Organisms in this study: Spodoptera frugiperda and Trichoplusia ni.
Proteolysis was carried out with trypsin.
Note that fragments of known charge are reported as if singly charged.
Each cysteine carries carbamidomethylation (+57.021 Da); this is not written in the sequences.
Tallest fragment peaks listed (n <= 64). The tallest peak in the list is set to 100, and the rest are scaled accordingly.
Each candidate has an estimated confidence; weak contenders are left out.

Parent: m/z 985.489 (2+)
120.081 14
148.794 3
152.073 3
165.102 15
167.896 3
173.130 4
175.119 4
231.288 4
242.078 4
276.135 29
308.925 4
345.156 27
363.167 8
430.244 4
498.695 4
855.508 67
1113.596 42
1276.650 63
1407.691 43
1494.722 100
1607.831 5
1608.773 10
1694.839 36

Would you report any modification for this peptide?
Nope.

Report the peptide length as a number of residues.
17 residues long.

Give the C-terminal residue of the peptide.
Arginine, R.

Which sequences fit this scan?
FQSISMYEEPAQLSLAR (99%)

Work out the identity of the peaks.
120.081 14 F immonium
148.794 3 ?
152.073 3 ?
165.102 15 ?
167.896 3 ?
173.130 4 ?
175.119 4 y1
231.288 4 ?
242.078 4 ?
276.135 29 b2
308.925 4 ?
345.156 27 b3-H2O
363.167 8 b3
430.244 4 ?
498.695 4 ?
855.508 67 y8
1113.596 42 y10
1276.650 63 y11
1407.691 43 y12
1494.722 100 y13
1607.831 5 y14
1608.773 10 ?
1694.839 36 y15

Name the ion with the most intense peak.
m/z 1494.722 is identified as y13, representing the last 13 residues (SMYEEPAQLSLAR), charge 1+.

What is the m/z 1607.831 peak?
The ion observed at m/z 1607.831 is y14. It represents the last 14 residues (ISMYEEPAQLSLAR), charge 1+.

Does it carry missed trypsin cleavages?
There are none.